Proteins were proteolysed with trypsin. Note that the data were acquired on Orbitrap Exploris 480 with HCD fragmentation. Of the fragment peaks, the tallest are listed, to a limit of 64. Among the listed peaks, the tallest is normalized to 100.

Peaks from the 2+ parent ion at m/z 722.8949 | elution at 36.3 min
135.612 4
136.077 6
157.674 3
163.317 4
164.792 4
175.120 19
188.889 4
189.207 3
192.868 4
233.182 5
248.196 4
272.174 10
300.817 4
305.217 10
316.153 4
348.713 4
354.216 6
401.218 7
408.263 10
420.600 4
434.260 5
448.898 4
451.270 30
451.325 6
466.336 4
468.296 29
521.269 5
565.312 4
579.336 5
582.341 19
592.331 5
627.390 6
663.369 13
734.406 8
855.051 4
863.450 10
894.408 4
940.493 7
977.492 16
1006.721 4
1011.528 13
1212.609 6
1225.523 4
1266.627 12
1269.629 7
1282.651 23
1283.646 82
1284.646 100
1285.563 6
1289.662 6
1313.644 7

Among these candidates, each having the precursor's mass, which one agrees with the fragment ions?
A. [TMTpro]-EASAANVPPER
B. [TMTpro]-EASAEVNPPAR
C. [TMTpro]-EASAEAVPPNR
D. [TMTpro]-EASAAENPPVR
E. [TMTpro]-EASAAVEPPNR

[TMTpro]-EASAAENPPVR, option D. For the b and y ions, the match counts are 8 for A, 6 for B, 8 for C, 11 for D and 7 for E.

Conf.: 99%
Peak labels:
ion	m/z
y1+	175.12
intact tag	305.22
y3-NH3+	354.22
b1+	434.26
y4-NH3+	451.27
y4+	468.30
y5-NH3+	565.31
y5+	582.34
b3+	592.33
b4+	663.37
b5+	734.41
b6+	863.45
y9+	940.49
b7+	977.49
y10+	1011.53